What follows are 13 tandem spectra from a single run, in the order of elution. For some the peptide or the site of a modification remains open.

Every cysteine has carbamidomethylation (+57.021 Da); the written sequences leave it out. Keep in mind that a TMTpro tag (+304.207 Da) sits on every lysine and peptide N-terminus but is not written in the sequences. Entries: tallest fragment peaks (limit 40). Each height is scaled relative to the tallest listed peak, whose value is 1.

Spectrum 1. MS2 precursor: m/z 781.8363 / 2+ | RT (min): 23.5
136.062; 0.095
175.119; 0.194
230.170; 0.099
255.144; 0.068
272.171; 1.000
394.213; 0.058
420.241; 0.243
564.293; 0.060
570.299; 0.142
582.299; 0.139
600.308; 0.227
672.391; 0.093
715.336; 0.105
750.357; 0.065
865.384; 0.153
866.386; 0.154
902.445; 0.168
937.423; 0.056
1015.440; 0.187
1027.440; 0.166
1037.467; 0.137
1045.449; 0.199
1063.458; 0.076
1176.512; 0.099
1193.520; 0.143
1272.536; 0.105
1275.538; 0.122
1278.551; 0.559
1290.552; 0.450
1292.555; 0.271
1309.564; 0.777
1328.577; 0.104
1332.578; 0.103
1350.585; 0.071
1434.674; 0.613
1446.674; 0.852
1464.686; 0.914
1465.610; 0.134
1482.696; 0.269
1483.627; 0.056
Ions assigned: {"272.171": "y2", "420.241": "b1", "600.308": "y6-98", "1045.449": "y11-98", "175.119": "y1", "866.386": "b6+i", "865.384": "b6", "1193.520": "b10-98", "1037.467": "b8", "715.336": "y7-98", "255.144": "y2-17", "750.357": "b5", "564.293": "b3"}
Shortlist:
- DGSGEDATSS[+79.9663]PR [high]
Monoisotopic mass: 1561.6582 Da

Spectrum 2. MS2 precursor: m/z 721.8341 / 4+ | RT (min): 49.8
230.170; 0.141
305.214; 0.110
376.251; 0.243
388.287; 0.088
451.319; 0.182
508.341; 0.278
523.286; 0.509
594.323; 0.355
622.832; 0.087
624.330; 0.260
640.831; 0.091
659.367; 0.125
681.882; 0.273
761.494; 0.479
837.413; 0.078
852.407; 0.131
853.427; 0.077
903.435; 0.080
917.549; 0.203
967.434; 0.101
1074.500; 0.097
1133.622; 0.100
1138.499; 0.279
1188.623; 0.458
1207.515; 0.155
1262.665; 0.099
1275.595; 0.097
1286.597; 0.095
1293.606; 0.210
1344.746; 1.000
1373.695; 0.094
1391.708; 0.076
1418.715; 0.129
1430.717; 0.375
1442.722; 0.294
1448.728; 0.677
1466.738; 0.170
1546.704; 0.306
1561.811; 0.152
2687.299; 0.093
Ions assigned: {"1448.728": "y11-98", "523.286": "b2", "761.494": "y4", "594.323": "b3", "1546.704": "y11", "1138.499": "b8", "376.251": "b1", "917.549": "y6-98", "451.319": "y1", "1207.515": "b9-18", "1561.811": "y12-98", "852.407": "b5", "659.367": "b4-64", "305.214": "whole tag", "967.434": "b6", "1133.622": "y8-98", "1262.665": "y9-98", "1074.500": "b8-64", "903.435": "b6-64", "1391.708": "y10-98"}
Shortlist:
- AM[+15.9949]AEEDNGSIGEETDSS[+79.9663]PGRK [moderate]
- AM[+15.9949]AEEDNGSIGEETDS[+79.9663]SPGRK [very low]

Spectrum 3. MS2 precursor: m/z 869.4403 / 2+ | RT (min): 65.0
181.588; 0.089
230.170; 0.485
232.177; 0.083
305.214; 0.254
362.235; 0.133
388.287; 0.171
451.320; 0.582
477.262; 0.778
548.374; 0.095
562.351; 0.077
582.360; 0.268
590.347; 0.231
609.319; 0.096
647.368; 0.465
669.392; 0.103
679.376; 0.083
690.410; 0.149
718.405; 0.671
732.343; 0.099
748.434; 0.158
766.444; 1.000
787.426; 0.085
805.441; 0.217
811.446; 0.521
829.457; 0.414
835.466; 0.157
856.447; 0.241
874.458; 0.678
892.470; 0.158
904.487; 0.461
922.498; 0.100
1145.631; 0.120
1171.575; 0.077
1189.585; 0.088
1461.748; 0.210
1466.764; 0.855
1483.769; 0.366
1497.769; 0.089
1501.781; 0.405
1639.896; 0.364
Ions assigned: {"766.444": "y4", "477.262": "b2", "874.458": "b7-98", "718.405": "b5", "451.320": "y1", "647.368": "b4", "582.360": "y2", "305.214": "whole tag", "590.347": "b3", "805.441": "b6", "748.434": "y4-18", "835.466": "y5-98", "690.410": "a5", "362.235": "b1", "669.392": "y3", "922.498": "y6-98", "1189.585": "b10-98", "787.426": "b6-18", "562.351": "a3"}
Shortlist:
- GDLGASS[+79.9663]PSMK [very high]
Monoisotopic mass: 1736.8665 Da

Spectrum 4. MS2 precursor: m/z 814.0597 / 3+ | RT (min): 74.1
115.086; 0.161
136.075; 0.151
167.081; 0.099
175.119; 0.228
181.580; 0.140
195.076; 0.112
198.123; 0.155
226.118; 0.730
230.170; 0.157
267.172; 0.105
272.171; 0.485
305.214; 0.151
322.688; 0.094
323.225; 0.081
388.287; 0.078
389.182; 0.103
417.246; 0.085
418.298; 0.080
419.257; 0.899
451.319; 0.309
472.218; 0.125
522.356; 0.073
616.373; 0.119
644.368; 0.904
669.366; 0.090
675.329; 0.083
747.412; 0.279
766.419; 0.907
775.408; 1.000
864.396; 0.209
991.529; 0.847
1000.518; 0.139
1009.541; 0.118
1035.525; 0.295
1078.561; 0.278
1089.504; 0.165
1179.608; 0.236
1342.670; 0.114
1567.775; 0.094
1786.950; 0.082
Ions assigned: {"775.408": "b4", "766.419": "y8-98", "644.368": "b3", "419.257": "b1", "991.529": "y10-98", "226.118": "int. PQ", "272.171": "y2", "747.412": "a4", "1078.561": "y11-98", "1179.608": "y12-98", "175.119": "y1", "864.396": "y8", "1089.504": "y10", "198.123": "int. PQ-28", "305.214": "whole tag", "136.075": "Y immonium", "1000.518": "b6", "616.373": "a3", "1342.670": "y13-98", "389.182": "int. PQY", "1567.775": "y15-98", "669.366": "y7-98"}
Shortlist:
- NPQMPQYTSPQPGSALS[+79.9663]PR [high]
- NPQMPQYTSPQPGS[+79.9663]ALSPR [very low]
Monoisotopic mass: 2439.1579 Da

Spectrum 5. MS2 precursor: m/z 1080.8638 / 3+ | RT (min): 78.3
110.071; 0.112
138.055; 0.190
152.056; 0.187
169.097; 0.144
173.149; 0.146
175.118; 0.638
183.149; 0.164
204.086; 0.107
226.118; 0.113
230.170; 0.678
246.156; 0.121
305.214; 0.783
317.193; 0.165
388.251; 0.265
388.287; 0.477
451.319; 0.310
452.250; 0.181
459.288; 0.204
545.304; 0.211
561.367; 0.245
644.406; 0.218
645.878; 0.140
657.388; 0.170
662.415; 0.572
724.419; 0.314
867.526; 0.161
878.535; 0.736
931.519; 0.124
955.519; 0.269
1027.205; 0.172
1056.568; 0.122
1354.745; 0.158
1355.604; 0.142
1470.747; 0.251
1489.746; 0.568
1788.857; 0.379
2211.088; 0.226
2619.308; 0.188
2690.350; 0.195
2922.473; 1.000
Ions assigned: {"305.214": "whole tag", "175.118": "y1", "1489.746": "y14", "1788.857": "y17", "955.519": "y8", "545.304": "y4", "459.288": "b2-64", "452.250": "b1", "657.388": "b4-64", "867.526": "b6-64", "1354.745": "b10-98", "931.519": "b6", "1056.568": "y9"}
Shortlist:
- M[+15.9949]APTPIPTRS[+79.9663]PSDSSTASTPIAEQIER [high]
Monoisotopic mass: 3239.5706 Da

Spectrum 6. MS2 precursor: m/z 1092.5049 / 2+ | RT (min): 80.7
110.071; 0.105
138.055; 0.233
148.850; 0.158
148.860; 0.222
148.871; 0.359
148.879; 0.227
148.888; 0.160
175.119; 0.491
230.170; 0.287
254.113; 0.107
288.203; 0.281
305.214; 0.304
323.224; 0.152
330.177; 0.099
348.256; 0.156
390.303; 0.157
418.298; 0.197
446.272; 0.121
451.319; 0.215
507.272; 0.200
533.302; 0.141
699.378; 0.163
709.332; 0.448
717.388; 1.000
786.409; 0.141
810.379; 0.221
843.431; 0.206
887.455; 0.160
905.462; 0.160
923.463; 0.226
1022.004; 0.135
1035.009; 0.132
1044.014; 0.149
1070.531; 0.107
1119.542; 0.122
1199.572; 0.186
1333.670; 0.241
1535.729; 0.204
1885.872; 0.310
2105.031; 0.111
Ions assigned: {"717.388": "y7", "175.119": "y1", "709.332": "b4", "305.214": "whole tag", "923.463": "b6", "810.379": "b5", "507.272": "b2", "1199.572": "b8", "699.378": "y7-18", "887.455": "y9-98", "533.302": "y5", "786.409": "y8-98", "446.272": "y4", "1070.531": "b7", "330.177": "y3-17"}
Shortlist:
- SDSDTLFETS[+79.9663]PSSVATR [high]
Monoisotopic mass: 2182.9956 Da

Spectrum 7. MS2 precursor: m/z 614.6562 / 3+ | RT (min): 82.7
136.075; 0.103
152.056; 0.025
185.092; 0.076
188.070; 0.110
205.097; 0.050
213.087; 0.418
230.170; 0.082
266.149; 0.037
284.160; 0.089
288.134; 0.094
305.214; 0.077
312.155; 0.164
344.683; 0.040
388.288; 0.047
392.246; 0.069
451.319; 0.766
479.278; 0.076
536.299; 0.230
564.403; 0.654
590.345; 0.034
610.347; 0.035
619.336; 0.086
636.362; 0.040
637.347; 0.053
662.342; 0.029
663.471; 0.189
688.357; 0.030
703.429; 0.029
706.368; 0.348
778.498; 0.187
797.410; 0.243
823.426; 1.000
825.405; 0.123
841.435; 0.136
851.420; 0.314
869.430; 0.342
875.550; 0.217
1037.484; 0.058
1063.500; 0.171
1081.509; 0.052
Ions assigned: {"451.319": "y1", "564.403": "y2", "213.087": "int. PD", "706.368": "b5-98", "869.430": "b6-98", "536.299": "b3", "875.550": "y5", "663.471": "y3", "778.498": "y4", "312.155": "int. PDV", "136.075": "Y immonium", "619.336": "b4-18", "305.214": "whole tag", "185.092": "int. PD-28", "479.278": "b2", "392.246": "b1", "637.347": "b4", "1081.509": "b8-98"}
Shortlist:
- SSGTS[+79.9663]YPDVLK [very high]
Monoisotopic mass: 1840.9469 Da

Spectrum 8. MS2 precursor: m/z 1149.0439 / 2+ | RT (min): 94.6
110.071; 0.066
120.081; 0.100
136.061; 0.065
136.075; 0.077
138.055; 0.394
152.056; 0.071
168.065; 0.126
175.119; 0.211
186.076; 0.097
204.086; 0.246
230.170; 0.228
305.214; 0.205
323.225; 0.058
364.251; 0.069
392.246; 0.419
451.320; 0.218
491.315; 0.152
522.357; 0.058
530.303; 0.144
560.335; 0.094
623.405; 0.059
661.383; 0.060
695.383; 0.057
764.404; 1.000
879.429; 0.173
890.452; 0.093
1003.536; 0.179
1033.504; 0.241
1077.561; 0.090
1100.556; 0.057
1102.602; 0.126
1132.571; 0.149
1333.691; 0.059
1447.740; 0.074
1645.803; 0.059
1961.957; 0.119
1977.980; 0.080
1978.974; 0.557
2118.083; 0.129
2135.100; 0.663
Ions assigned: {"764.404": "y7", "392.246": "b1", "1033.504": "y10-64", "175.119": "y1", "305.214": "whole tag", "1003.536": "b7-98", "879.429": "y8", "491.315": "b2", "1132.571": "y11-64", "530.303": "y5", "1102.602": "b8-98", "120.081": "F immonium", "560.335": "b3-98", "890.452": "b6-98", "364.251": "a1"}
Shortlist:
- SVS[+79.9663]ENSLVAM[+15.9949]DFSGQIGR [moderate]
- SVSENS[+79.9663]LVAM[+15.9949]DFSGQIGR [very low]

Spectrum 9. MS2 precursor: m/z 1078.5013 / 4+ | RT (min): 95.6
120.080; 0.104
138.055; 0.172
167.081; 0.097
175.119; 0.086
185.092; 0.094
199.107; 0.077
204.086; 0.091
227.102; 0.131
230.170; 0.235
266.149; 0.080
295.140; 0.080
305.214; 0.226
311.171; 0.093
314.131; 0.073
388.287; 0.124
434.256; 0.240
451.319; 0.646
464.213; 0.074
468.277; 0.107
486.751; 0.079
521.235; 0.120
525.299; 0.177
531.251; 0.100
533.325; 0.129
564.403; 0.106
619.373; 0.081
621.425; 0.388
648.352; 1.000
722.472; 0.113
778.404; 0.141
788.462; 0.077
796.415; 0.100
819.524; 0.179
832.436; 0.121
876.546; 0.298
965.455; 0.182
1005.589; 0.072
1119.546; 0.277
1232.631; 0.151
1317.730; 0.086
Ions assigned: {"648.352": "b3", "451.319": "y1", "621.425": "y3", "876.546": "y6", "1119.546": "b8", "434.256": "b1", "305.214": "whole tag", "819.524": "y5", "1232.631": "b9", "227.102": "int. PE", "533.325": "b2", "832.436": "b5", "722.472": "y4", "564.403": "y2", "167.081": "int. PS-18", "185.092": "int. PS", "1317.730": "y10", "199.107": "int. PT", "1005.589": "y7"}
Shortlist:
- EVDPSTGELQS[+79.9663]LQM[+15.9949]PES[+79.9663]EGPSSLDPSQEGPTGLK [very low]
- EVDPSTGELQS[+79.9663]LQM[+15.9949]PESEGPS[+79.9663]SLDPSQEGPTGLK [very low]
- EVDPSTGELQS[+79.9663]LQM[+15.9949]PESEGPSS[+79.9663]LDPSQEGPTGLK [very low]
- EVDPSTGELQSLQM[+15.9949]PES[+79.9663]EGPS[+79.9663]SLDPSQEGPTGLK [very low]

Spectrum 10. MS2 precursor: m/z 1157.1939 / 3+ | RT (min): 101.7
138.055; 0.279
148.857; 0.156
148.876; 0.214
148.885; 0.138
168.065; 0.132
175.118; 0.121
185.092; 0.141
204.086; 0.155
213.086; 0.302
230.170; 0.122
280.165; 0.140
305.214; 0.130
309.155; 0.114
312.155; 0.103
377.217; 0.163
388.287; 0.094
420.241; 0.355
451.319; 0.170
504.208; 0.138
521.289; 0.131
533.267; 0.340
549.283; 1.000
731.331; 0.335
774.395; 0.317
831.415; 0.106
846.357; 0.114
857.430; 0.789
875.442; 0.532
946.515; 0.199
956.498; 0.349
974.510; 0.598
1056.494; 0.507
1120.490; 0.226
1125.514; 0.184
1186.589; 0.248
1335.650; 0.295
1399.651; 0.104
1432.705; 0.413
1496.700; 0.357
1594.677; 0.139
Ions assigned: {"549.283": "b2", "857.430": "b5-18", "974.510": "b6", "875.442": "b5", "1056.494": "y9-64", "1496.700": "y13-98", "420.241": "b1", "956.498": "b6-18", "533.267": "y4", "731.331": "y6-64", "774.395": "b4", "213.086": "int. PD", "1186.589": "b8", "1120.490": "y9", "946.515": "a6", "185.092": "int. PS", "1594.677": "y13", "504.208": "int. PSFGD", "521.289": "a2", "305.214": "whole tag", "175.118": "y1", "846.357": "y7-64", "1399.651": "y12-98", "312.155": "int. VPD"}
Shortlist:
- DEPQTVPDVPSFGDSPPLS[+79.9663]PIDM[+15.9949]DTQER [high]
Monoisotopic mass: 3468.5605 Da

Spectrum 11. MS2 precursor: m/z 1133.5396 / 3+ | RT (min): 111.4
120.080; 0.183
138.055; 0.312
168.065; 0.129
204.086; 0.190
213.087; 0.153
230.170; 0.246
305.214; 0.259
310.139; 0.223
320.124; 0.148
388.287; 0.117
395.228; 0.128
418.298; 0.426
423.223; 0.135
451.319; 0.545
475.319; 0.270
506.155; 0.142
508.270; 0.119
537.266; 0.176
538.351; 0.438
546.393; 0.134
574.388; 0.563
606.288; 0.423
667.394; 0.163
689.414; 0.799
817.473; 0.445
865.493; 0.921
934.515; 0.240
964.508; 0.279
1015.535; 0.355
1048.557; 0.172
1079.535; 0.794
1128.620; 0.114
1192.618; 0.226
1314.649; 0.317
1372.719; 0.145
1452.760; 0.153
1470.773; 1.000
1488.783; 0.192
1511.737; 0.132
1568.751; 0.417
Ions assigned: {"1470.773": "y11-98", "865.493": "y5", "689.414": "b4", "1079.535": "b7", "574.388": "b3", "451.319": "y1", "817.473": "b5", "538.351": "y2", "418.298": "b1", "1568.751": "y11", "1015.535": "b7-64", "964.508": "b6", "475.319": "b2", "305.214": "whole tag", "934.515": "y6-98", "1192.618": "b8", "310.139": "int. PPD", "120.080": "F immonium", "537.266": "int. PPDLN", "1048.557": "y7-98", "667.394": "y3", "213.087": "int. PD", "320.124": "int. FGD", "506.155": "int. DQM[+15.9949]D", "423.223": "int. PPDL", "546.393": "a3", "1511.737": "b11", "1128.620": "b8-64"}
Shortlist:
- LGVDQM[+15.9949]DLFGDMSTPPDLNS[+79.9663]PTESK [very high]
Monoisotopic mass: 3397.5956 Da

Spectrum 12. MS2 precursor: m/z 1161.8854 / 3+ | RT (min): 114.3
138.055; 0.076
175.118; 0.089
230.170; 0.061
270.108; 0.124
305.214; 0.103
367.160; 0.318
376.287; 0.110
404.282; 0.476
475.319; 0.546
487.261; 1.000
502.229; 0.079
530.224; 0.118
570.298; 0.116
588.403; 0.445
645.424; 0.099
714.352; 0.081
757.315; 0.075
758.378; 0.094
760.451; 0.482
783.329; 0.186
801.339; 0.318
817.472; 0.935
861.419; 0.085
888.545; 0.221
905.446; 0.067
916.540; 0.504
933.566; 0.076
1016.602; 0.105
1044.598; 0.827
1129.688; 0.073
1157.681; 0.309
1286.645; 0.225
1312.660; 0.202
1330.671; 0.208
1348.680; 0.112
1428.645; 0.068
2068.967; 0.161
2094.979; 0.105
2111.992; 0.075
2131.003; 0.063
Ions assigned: {"487.261": "y5", "817.472": "b6", "1044.598": "b8", "475.319": "b2", "916.540": "b7", "760.451": "b5", "404.282": "b1", "588.403": "b3", "367.160": "int. PPGD", "1157.681": "b9", "888.545": "a7", "1330.671": "y14-98", "270.108": "int. PGD", "530.224": "int. PPGDY", "570.298": "y6-98", "376.287": "a1", "1016.602": "a8", "305.214": "whole tag", "645.424": "b4", "758.378": "y8-98", "175.118": "y1", "1129.688": "a9", "1428.645": "y14", "905.446": "y9-98"}
Shortlist:
- VALGDGVQLPPGDYSTT[+79.9663]PGGTLFSTT[+79.9663]PGGTR [low]
- VALGDGVQLPPGDYS[+79.9663]TTPGGTLFSTT[+79.9663]PGGTR [very low]
- VALGDGVQLPPGDY[+79.9663]STTPGGTLFSTT[+79.9663]PGGTR [very low]
- VALGDGVQLPPGDYST[+79.9663]TPGGTLFSTT[+79.9663]PGGTR [very low]

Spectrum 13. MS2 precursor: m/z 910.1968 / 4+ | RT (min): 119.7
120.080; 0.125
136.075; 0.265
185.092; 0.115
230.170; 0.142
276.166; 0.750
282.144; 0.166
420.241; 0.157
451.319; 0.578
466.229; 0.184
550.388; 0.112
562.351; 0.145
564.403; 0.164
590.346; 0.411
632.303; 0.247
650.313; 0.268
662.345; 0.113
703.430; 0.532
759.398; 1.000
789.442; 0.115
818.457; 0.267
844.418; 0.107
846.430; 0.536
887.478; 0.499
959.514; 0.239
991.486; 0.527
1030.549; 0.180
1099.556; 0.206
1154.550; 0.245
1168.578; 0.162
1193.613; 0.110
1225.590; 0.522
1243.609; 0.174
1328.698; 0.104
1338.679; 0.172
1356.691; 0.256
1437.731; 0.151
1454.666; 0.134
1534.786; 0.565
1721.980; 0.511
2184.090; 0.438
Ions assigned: {"759.398": "y7", "276.166": "y2", "1534.786": "y14", "846.430": "y8", "703.430": "b4", "887.478": "b6-98", "2184.090": "y21", "590.346": "b3", "818.457": "b5", "136.075": "Y immonium", "1356.691": "b11-98", "959.514": "y9", "1099.556": "b8-98", "466.229": "int. PPSPS", "1030.549": "y10", "1243.609": "b10-98", "282.144": "int. PPS", "420.241": "b1", "1437.731": "y13", "562.351": "a3", "1454.666": "b11", "120.080": "F immonium", "185.092": "int. PS", "662.345": "y6", "1193.613": "y11"}
Shortlist:
- DGLLDS[+79.9663]PDSGLPPSPSPSPPFYALSPGTLDTR [very high]
Monoisotopic mass: 3636.7561 Da

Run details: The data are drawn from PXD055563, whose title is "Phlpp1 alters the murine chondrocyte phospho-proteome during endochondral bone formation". Organism: Mus musculus. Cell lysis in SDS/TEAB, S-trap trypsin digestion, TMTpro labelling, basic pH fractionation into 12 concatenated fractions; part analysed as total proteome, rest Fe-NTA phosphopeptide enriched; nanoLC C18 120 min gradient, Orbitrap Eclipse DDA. The sample: material: chondrocytes; extract: phosphopeptide enriched (Fe-NTA); fraction: 08. enzyme=trypsin.